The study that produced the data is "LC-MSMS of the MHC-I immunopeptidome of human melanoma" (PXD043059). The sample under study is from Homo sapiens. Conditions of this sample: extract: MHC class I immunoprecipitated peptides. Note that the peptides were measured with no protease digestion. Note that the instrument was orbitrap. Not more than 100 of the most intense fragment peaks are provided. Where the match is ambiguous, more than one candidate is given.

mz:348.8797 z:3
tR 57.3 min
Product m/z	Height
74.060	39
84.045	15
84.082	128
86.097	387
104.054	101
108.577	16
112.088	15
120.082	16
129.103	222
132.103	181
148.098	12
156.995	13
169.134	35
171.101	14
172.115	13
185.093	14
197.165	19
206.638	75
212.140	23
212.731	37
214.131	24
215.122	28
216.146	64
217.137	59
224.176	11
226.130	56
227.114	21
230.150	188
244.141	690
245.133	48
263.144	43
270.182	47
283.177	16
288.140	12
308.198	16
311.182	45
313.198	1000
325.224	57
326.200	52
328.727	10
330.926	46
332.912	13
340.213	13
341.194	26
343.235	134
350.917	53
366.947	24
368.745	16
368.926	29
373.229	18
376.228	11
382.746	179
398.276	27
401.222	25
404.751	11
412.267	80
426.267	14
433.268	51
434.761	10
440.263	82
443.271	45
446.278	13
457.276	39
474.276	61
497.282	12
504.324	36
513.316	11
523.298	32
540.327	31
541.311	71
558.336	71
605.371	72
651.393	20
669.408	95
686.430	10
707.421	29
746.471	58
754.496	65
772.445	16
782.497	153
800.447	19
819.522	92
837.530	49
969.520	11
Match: RSPVTKIML
Match confidence: 99%
Alternatives: n/a
Theoretical neutral mass: 1043.6161 Da
Mass error: +1.1 ppm
Share of listed intensity explained: 73%
Backbone bonds with an ion: 7 of 8
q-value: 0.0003
Precursor neutral mass: 1043.617 Da
Identified fragments: 74.060 -> imm T | 84.082 -> imm K-NH3 | 86.097 -> imm L/I | 104.054 -> imm M | 112.088 -> imm R-NH3 | 132.103 -> y1+ | 171.101 -> b3++ | 185.093 -> SP internal | 212.140 -> TK-H2O internal | 216.146 -> a2+ | 226.130 -> b2-H2O+ | 227.114 -> b2-NH3+ | 230.150 -> TK internal | 244.141 -> b2+ | 245.133 -> y2-H2O+ | 263.144 -> y2+ | 313.198 -> a3+ | 325.224 -> TKI-H2O internal | 326.200 -> b6-H2O++ | 341.194 -> b3+ | 343.235 -> TKI internal | 373.229 -> KIM internal | 376.228 -> y3+ | 382.746 -> b7-H2O++ | 412.267 -> a4+ | 440.263 -> b4+ | 474.276 -> TKIM internal | 504.324 -> y4+ | 513.316 -> a5+ | 523.298 -> b5-H2O+ | 541.311 -> b5+ | 605.371 -> y5+ | 651.393 -> b6-H2O+ | 669.408 -> b6+ | 686.430 -> y6-H2O+ | 754.496 -> a7+ | 782.497 -> b7+